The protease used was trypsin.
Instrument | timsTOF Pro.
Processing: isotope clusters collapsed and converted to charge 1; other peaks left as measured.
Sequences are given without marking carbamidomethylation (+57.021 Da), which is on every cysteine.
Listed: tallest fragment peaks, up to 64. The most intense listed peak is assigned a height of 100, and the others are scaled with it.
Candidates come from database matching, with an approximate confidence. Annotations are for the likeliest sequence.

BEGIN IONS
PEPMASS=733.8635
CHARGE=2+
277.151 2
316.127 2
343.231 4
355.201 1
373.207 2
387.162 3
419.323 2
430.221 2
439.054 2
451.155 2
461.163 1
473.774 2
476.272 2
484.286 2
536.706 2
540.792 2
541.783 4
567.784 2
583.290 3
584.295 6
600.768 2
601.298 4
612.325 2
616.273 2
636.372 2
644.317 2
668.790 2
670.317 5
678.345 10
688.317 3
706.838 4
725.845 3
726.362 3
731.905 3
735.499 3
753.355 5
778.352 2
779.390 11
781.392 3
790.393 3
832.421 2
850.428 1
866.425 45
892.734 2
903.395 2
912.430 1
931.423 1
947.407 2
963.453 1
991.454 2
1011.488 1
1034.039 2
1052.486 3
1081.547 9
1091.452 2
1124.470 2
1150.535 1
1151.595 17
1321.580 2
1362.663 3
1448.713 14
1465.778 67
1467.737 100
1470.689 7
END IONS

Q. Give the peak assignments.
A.
343.23: y3
678.35: y6
779.39: y7
866.43: y8
540.79: y9^2+
1151.60: y10
316.13: b2
387.16: b3
601.30: b4
688.32: b5
1124.47: b9
567.78: y10-17^2+
583.29: b4-18
670.32: b5-18
991.45: b8-18
373.21: internal AK(+86.04)S

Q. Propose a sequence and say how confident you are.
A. {"EWAK(+86.04)STGYDPVK": "90%"}

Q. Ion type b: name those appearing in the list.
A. b2, b3, b4, b5 and b9.

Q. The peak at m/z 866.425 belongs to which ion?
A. That's y8 at m/z 866.425, in other words the last 8 residues (STGYDPVK), charge 1+.

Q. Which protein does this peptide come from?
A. SUMO-activating enzyme subunit 2 (Uba2, Q9Z1F9), residues 242 to 253.

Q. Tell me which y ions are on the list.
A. y3, y6, y7, y8, y9 and y10.